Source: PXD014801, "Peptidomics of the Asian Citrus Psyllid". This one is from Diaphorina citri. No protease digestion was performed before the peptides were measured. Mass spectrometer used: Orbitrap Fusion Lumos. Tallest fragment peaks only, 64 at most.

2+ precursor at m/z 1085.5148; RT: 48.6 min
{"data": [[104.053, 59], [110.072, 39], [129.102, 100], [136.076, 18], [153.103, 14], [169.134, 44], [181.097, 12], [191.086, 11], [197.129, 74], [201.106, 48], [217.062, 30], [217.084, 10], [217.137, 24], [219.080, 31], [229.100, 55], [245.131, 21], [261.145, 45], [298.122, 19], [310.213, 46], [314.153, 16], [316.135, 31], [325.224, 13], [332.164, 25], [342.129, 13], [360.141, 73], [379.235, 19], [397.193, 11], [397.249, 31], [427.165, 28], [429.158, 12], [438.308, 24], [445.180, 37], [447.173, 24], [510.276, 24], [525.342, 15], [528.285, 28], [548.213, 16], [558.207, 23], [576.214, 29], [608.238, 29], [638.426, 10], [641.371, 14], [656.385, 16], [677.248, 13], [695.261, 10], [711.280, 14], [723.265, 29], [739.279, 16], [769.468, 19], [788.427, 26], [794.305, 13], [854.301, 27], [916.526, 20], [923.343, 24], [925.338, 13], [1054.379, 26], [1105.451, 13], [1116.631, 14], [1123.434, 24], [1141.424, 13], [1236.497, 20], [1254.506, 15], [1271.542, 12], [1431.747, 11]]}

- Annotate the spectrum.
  {"b3": 360.14, "M immonium": 104.05, "b2": 229.10, "a2": 201.11, "int PVI": 310.21, "y2": 261.15, "int PMS": 316.14, "b5": 576.21, "int PMSEY": 608.24, "int PMSEYD": 723.27, "int PVISM": 528.29, "b7": 854.30, "y7": 788.43, "b9": 1054.38, "int ISM": 332.16, "b4": 447.17, "int LKPV": 438.31, "b5-18": 558.21, "y8": 916.53, "b11-18": 1236.50, "int PMS-18": 298.12, "Y immonium": 136.08, "b6": 739.28, "int ISM-18": 314.15, "b11": 1254.51, "y10": 1116.63, "int PVISMI": 641.37, "a6": 711.28, "b10": 1141.42, "b3-18": 342.13, "b8": 925.34, "int KPV": 325.22, "b4-18": 429.16, "y13": 1431.75}

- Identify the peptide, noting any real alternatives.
  MPMSEYDAESLKPVISMIE (prob. 99%)